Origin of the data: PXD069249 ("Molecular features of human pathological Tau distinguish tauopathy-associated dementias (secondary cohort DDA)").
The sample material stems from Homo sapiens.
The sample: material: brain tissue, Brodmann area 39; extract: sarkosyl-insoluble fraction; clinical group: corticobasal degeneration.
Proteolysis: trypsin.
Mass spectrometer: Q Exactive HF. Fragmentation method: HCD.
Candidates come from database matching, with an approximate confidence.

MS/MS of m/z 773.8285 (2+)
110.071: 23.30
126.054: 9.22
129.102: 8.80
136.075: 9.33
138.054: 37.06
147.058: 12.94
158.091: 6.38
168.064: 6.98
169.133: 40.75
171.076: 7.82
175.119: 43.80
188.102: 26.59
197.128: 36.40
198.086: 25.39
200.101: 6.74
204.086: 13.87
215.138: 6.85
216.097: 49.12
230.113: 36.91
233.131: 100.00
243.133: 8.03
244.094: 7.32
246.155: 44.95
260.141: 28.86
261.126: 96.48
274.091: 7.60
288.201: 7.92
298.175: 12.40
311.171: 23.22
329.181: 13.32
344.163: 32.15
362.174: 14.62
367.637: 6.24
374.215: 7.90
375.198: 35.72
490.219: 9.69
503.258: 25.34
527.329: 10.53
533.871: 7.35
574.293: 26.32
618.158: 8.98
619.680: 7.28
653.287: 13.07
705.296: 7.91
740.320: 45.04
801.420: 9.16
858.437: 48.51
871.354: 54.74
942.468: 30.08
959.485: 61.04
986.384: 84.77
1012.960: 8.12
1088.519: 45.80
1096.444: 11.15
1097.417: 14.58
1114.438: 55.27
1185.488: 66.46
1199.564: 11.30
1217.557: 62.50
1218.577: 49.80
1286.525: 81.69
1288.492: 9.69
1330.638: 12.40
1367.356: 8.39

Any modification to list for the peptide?
Yes. The peptide carries the following: oxidation on M1.

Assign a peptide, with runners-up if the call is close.
M[+15.9949]LTAQDMSYDEAR (confident, 99%)

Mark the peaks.
| m/z | ion |
|---|---|
| 175.12 | y1 |
| 246.16 | y2 |
| 375.20 | y3 |
| 490.22 | y4 |
| 653.29 | y5 |
| 740.32 | y6 |
| 871.35 | y7 |
| 986.38 | y8 |
| 1114.44 | y9 |
| 1185.49 | y10 |
| 1286.53 | y11 |
| 261.13 | b2 |
| 362.17 | b3 |
| 158.09 | y1-NH3 |
| 1097.42 | y9-NH3 |
| 197.13 | b2-CH4SO |
| 298.18 | b3-CH4SO |
| 344.16 | b3-H2O |
| 233.13 | a2 |
| 200.10 | int AQ |
| 215.14 | int LT |
| 216.10 | int QD-CO |
| 244.09 | int QD |
| 136.08 | Imm-Y |